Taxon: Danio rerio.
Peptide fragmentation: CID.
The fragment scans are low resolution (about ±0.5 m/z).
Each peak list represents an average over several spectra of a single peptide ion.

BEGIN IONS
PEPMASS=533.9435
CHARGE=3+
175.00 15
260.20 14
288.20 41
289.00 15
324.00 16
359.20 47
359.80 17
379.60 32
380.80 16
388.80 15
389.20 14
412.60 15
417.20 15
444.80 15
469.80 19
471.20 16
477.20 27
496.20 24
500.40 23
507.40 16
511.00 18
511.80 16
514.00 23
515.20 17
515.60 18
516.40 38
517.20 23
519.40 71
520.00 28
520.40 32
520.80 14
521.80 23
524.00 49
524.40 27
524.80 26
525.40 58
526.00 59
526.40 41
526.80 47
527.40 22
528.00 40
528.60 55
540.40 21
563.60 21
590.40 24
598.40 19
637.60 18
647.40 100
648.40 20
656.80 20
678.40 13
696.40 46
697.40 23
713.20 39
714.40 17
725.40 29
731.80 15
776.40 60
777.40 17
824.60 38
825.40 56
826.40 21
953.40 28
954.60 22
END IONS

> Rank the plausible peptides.
  KPGLEEAVEGAC[+57.0215]AIR - 99%

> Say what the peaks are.
175.00 = y1 | 260.20 = y4++ | 288.20 = y2 | 359.20 = y3 | 388.80 = y7++ | 477.20 = b9++ | 507.40 = b5-H2O | 519.40 = y4 | 525.40 = b5 | 590.40 = y5 | 647.40 = y6 | 648.40 = y6 isotope | 656.80 = b13++ | 713.20 = b14++ | 725.40 = b7 | 776.40 = y7 | 777.40 = y7 isotope | 824.60 = b8 | 953.40 = b9 | 954.60 = b9 isotope

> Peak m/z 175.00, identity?
m/z 175.00 corresponds to y1, i.e. the last residue (R), charge 1+.

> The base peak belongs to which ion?
Ion: y6. m/z: 647.40. Corresponds to the last 6 residues (GACAIR), charge 1+.

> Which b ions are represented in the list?
b5, b7, b8, b9, b13 and b14.

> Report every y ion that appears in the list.
y1, y2, y3, y4, y5, y6 and y7.